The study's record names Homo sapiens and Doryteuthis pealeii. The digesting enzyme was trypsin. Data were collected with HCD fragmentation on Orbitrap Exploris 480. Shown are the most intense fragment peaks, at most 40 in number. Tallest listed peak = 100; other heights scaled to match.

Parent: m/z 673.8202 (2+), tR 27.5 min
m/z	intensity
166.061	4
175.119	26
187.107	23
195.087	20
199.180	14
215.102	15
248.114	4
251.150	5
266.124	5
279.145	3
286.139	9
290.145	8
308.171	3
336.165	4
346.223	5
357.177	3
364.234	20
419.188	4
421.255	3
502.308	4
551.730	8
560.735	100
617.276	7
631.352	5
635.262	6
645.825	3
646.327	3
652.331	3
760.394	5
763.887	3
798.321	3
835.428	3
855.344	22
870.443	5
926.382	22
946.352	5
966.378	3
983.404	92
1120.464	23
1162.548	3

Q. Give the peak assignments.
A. 175.119 -> y1; 195.087 -> HG internal; 199.180 -> a2; 251.150 -> IH internal; 266.124 -> HGA internal; 290.145 -> y2; 308.171 -> IHG internal; 346.223 -> b3-18; 364.234 -> b3; 419.188 -> y3; 421.255 -> b4; 551.730 -> y10-18^2; 560.735 -> y10^2; 617.276 -> y11^2; 635.262 -> y5; 798.321 -> y6; 855.344 -> y7; 926.382 -> y8; 966.378 -> y9-17; 983.404 -> y9; 1120.464 -> y10

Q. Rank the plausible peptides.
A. IIHGAGYSEEDR 99%

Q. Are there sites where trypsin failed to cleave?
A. No, none.

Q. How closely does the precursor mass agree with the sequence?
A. Error -0.3 ppm vs. calculated m/z 673.8204.